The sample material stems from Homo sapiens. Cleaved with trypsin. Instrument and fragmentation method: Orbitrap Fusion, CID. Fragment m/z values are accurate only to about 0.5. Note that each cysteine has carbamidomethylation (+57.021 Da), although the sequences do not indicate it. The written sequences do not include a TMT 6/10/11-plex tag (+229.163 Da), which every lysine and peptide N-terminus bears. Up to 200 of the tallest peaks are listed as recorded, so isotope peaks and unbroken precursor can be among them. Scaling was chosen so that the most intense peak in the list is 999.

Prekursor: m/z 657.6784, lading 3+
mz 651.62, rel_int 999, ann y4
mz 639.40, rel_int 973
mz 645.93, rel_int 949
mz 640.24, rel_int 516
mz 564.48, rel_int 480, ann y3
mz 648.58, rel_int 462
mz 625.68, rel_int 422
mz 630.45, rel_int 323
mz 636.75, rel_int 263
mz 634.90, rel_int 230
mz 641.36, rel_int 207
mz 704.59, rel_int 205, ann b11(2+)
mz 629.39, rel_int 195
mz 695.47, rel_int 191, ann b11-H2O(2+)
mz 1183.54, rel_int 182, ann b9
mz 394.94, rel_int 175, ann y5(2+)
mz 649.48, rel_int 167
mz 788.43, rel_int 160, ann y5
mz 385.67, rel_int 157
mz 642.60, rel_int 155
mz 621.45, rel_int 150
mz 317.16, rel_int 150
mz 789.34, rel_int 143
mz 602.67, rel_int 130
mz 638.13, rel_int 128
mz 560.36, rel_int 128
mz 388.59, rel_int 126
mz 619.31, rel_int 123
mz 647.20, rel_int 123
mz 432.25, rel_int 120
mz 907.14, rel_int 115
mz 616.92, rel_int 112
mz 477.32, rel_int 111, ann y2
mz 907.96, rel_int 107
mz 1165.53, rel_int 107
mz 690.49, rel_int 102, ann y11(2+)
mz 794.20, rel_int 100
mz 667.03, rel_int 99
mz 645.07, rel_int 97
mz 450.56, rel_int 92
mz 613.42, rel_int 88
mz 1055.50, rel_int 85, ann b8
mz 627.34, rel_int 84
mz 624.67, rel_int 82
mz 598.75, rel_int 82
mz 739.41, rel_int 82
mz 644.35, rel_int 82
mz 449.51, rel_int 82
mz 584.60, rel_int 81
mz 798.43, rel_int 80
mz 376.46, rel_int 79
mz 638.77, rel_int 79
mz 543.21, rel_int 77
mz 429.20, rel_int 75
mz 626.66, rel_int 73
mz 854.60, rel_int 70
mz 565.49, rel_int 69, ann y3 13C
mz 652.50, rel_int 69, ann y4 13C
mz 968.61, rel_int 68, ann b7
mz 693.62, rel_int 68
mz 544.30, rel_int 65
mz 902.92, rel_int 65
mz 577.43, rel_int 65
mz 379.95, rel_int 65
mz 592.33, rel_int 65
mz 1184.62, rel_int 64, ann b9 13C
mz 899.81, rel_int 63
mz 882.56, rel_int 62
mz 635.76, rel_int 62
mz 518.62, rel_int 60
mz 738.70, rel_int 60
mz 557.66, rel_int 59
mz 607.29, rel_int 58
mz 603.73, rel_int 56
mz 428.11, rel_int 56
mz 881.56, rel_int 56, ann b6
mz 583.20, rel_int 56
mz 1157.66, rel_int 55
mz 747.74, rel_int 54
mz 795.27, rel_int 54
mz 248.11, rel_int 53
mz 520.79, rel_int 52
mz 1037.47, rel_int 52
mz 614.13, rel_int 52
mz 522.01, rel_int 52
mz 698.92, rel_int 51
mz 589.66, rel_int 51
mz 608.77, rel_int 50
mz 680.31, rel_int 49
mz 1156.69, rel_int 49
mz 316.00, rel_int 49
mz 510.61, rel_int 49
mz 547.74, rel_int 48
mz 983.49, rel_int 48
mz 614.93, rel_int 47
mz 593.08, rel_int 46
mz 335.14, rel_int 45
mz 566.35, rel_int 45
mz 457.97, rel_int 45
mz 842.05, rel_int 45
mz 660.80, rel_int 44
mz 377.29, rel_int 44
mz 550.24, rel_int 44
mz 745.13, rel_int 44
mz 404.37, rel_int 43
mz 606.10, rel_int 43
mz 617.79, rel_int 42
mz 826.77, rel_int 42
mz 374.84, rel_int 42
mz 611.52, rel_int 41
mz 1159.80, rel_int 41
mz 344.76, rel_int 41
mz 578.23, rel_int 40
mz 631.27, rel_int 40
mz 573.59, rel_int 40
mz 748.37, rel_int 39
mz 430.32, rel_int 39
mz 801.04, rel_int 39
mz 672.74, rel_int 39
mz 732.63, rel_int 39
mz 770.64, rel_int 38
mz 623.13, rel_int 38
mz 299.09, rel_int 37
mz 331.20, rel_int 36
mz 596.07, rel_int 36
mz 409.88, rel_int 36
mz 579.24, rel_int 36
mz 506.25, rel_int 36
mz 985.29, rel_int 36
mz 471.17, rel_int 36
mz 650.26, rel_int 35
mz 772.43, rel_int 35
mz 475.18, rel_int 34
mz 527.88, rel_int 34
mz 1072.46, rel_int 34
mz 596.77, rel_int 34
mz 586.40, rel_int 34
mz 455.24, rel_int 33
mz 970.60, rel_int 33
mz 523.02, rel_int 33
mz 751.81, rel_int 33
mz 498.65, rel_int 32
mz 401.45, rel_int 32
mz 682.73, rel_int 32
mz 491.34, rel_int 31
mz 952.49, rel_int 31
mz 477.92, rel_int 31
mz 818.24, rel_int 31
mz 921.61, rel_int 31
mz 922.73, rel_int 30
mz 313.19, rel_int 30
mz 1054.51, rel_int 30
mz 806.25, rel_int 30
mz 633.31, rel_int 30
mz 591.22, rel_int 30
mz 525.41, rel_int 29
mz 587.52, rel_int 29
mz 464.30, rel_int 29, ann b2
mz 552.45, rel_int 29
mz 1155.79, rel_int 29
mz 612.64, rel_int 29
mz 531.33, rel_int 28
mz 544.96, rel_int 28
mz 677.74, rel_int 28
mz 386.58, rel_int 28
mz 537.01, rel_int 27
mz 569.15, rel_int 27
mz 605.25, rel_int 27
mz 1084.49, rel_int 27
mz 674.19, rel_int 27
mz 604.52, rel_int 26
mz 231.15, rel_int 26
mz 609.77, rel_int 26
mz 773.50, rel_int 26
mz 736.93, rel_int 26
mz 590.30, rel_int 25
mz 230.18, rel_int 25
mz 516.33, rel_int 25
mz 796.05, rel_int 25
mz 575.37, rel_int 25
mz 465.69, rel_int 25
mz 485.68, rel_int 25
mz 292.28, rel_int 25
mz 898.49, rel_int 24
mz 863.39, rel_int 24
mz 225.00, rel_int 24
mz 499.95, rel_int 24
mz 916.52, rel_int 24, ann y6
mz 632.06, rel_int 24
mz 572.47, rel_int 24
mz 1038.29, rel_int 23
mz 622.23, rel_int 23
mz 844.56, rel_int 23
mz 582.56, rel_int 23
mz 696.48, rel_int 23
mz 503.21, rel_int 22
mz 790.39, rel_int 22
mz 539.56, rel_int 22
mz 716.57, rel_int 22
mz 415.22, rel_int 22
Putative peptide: FSQTTSSSQHSSTK - secure
Backbone bonds with an ion: 9 of 13
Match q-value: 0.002
Order not fixed by the main ion series: F1-S2, T4-S6, T13-K14